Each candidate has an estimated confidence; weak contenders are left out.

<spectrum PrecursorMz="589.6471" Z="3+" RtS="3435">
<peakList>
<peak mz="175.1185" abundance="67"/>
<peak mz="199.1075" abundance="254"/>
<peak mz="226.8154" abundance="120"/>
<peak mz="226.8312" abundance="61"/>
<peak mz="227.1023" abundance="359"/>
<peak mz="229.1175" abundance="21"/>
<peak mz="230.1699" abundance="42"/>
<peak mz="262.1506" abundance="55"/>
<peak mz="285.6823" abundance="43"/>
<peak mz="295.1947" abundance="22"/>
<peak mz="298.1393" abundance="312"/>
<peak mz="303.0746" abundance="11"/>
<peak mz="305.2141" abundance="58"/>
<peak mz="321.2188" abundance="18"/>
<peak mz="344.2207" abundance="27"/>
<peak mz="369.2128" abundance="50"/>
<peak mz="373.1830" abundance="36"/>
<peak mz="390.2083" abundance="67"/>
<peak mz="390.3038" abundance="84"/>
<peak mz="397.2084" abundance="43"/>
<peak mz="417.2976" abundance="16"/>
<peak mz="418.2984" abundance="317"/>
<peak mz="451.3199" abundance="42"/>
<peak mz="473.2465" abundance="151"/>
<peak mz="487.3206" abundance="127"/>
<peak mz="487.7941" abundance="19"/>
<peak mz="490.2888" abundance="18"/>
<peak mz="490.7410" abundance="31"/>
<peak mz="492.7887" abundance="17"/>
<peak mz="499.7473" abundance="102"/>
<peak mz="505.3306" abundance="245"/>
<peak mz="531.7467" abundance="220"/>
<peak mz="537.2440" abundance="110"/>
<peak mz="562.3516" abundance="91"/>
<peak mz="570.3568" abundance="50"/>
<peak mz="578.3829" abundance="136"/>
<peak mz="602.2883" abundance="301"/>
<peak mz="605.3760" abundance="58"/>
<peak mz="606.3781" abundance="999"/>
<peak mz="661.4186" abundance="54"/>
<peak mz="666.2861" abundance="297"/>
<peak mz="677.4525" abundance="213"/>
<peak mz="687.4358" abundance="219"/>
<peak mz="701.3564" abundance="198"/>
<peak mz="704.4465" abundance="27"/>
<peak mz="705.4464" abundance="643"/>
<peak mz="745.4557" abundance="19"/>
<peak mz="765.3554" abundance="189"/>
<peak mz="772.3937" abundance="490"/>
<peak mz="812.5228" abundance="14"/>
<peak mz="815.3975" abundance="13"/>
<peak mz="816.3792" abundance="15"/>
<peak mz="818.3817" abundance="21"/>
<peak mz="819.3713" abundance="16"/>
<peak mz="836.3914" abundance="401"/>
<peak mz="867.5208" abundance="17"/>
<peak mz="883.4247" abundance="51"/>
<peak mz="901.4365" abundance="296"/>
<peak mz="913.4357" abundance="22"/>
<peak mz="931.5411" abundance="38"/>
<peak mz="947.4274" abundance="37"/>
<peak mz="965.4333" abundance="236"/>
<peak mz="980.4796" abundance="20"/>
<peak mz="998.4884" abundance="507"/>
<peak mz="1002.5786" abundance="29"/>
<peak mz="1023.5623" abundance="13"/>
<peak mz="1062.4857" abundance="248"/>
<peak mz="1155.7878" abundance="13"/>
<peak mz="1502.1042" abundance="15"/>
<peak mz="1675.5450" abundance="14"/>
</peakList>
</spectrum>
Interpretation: (tmtpro)-ISTVPEAVEM(ox)QSR
Assignment confidence: confident, 99%
Precursor mass error: -0.6 ppm
Intensity explained: 89%
Cleavages seen: 12 of 12
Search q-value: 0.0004
Measured neutral mass: 1765.919 Da
Peaks accounted for:
- y1+, 175.1185
- internal PE-CO, 199.1075
- internal PE, 227.1023
- internal VE, 229.1175
- y2+, 262.1506
- internal PEA, 298.1393
- whole tag, 305.2141
- y3-NH3+, 373.1830
- y3+, 390.2083
- a1+, 390.3038
- internal VPEA, 397.2084
- b1+, 418.2984
- y4-CH4SO+, 473.2465
- b2-H2O+, 487.3206
- y9-CH4SO++, 499.7473
- b2+, 505.3306
- y9++, 531.7467
- y4+, 537.2440
- a3+, 578.3829
- y5-CH4SO+, 602.2883
- b3+, 606.3781
- y5+, 666.2861
- a4+, 677.4525
- b4-H2O+, 687.4358
- y6-CH4SO+, 701.3564
- b4+, 705.4464
- y6+, 765.3554
- y7-CH4SO+, 772.3937
- y7-H2O+, 818.3817
- y7-NH3+, 819.3713
- y7+, 836.3914
- y8-CH4SO+, 901.4365
- b6+, 931.5411
- y8-H2O+, 947.4274
- y8+, 965.4333
- y9-CH4SO+, 998.4884
- b7+, 1002.5786
- y9+, 1062.4857

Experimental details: The protein sample was treated with trypsin for digestion. Instrument of acquisition: Orbitrap Fusion Lumos.